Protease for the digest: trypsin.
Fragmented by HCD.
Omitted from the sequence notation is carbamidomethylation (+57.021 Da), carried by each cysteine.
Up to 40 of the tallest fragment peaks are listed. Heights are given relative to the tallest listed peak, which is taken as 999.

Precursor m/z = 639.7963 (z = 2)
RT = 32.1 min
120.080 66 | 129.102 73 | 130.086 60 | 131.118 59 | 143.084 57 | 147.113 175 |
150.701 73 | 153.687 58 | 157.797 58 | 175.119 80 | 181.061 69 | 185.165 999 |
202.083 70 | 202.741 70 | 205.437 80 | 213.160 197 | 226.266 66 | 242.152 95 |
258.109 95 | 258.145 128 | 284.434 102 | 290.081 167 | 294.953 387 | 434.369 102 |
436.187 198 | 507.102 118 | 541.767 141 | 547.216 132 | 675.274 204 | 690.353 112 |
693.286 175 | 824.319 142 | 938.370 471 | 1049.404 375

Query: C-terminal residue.
Lysine, K.

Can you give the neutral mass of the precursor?
The value is 1277.578 Da, the product of (m/z − 1.00728) and 2.

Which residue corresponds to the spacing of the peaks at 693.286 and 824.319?
The gap comes to 131.033. The residue that fits is methionine (M), residue mass 131.040.

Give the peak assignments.
147.113 y_1 +K, 436.187 y_3 +CQ[Deamidated], 693.286 y_5 +EQ, 824.319 y_6 +M, 938.370 y_7 +N, 213.160 b_2 +VL, 129.102 y_1-H2O, 130.086 y_1-NH3, 258.145 y_2-H2O, 547.216 y_4-NH3, 675.274 y_5-H2O, 1049.404 y_8-NH3, 185.165 a_2, 242.152 LQ internal, 258.109 EQ internal, 290.081 CQ[Deamidated] internal

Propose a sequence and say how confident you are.
VLQNMEQCQ[Deamidated]K
Posterior probability: 0.99